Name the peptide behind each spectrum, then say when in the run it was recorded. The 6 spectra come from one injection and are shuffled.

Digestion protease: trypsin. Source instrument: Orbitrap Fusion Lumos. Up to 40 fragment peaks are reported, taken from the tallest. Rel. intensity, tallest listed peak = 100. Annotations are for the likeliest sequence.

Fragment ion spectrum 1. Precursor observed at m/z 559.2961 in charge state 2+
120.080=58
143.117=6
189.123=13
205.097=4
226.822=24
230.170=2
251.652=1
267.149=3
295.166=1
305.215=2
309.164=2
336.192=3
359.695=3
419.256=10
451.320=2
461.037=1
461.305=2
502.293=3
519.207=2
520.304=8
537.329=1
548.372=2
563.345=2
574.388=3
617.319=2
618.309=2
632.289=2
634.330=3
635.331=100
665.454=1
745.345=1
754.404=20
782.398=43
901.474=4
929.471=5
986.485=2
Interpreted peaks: [(120.080, "imm F"), (189.123, "y2"), (205.097, "int(FG)"), (305.215, "intact tag"), (336.192, "y3"), (419.256, "b1"), (502.293, "b2-H2O"), (520.304, "b2"), (617.319, "b3-H2O"), (618.309, "b3-NH3"), (635.331, "b3"), (754.404, "a4"), (782.398, "b4"), (901.474, "a5"), (929.471, "b5"), (986.485, "b6")]
Candidate: [TMTpro]-NTDFFGL (prob. 0.99)
Recorded at 87.3 min

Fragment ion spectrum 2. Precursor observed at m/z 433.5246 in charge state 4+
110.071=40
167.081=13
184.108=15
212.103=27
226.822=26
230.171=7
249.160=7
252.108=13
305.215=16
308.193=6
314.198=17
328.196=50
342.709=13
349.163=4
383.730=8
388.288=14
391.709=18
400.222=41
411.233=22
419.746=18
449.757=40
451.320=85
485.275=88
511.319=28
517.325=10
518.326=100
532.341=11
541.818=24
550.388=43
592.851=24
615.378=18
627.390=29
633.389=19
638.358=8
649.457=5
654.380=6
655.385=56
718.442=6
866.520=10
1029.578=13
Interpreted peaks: [(110.071, "imm H"), (252.108, "b2"), (305.215, "intact tag"), (342.709, "b3++"), (391.709, "b4-NH3++"), (400.222, "b4++"), (449.757, "b5++"), (451.320, "y1"), (485.275, "b6++"), (541.818, "b7++"), (550.388, "y2"), (649.457, "y3"), (718.442, "int(K[TMTpro]DVA)")]
Candidate: NHK[TMTpro]DVAIVVK[TMTpro] (prob. 0.99)
Recorded at 47.9 min

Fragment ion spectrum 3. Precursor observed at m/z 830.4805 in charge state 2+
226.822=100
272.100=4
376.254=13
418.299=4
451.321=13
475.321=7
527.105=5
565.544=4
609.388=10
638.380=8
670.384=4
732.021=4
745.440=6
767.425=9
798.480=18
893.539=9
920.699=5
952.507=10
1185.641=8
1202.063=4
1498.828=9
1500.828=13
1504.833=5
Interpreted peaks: [(376.254, "b1"), (451.321, "y1"), (475.321, "b2"), (609.388, "y3"), (638.380, "b3"), (767.425, "b4"), (893.539, "y7"), (952.507, "b7"), (1185.641, "y9")]
Candidate: [TMTpro]-AVYQ[Deamidated]GAGVSAK[TMTpro] (prob. 0.99)
Recorded at 51.7 min

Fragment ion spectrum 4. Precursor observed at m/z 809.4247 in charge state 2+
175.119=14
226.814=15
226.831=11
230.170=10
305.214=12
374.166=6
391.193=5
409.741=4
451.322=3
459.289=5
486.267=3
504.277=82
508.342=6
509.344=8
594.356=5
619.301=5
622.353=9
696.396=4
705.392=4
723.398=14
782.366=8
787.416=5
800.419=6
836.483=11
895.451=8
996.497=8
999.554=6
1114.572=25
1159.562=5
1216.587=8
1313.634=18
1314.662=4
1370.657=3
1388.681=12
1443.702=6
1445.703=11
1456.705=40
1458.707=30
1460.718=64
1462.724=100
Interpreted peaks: [(175.119, "y1"), (305.214, "intact tag"), (374.166, "y3-NH3"), (391.193, "y3"), (459.289, "b2"), (486.267, "y4-H2O"), (504.277, "y4"), (594.356, "a3"), (619.301, "y5"), (622.353, "b3"), (705.392, "b4-H2O"), (723.398, "b4"), (782.366, "y6"), (800.419, "precursor-H2O++"), (836.483, "b5"), (895.451, "y7"), (996.497, "y8"), (999.554, "b6"), (1114.572, "b7"), (1159.562, "y9"), (1216.587, "y10")]
Candidate: [TMTpro]-PGYTLYDLSER (prob. 0.99)
Recorded at 69.0 min

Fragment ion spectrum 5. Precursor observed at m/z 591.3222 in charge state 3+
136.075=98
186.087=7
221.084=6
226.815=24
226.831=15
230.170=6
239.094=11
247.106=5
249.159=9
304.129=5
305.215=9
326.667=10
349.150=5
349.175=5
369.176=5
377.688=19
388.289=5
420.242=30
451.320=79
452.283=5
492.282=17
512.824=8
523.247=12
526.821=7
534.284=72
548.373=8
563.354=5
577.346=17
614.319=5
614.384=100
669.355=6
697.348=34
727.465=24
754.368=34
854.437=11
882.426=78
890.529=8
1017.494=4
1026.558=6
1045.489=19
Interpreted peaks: [(136.075, "imm Y"), (186.087, "int(GQ)"), (305.215, "intact tag"), (349.150, "int(YGQ)"), (420.242, "b1"), (451.320, "y1"), (534.284, "b2"), (614.384, "y2"), (669.355, "a3"), (697.348, "b3"), (727.465, "y3"), (754.368, "b4"), (854.437, "a5"), (882.426, "b5"), (890.529, "y4"), (1017.494, "a6"), (1045.489, "b6")]
Candidate: [TMTpro]-N[Deamidated]NYGQYLYK[TMTpro] (prob. 0.98)
Recorded at 63.6 min

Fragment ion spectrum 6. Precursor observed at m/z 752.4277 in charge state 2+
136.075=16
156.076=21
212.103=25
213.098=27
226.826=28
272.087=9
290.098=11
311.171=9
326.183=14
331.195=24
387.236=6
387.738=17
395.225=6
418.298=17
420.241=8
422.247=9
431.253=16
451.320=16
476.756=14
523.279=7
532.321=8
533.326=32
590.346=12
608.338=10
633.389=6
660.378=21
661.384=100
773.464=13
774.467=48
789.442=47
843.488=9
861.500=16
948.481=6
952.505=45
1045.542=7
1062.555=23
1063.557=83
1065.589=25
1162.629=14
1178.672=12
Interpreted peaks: [(136.075, "imm Y"), (156.076, "y1"), (213.098, "y2"), (326.183, "y3"), (420.241, "b1"), (533.326, "b2"), (590.346, "b3"), (633.389, "a4"), (661.384, "b4"), (789.442, "b5"), (952.505, "b6"), (1065.589, "b7"), (1178.672, "b8")]
Candidate: [TMTpro]-DIGAQYIIIGH (prob. 0.99)
Recorded at 72.8 min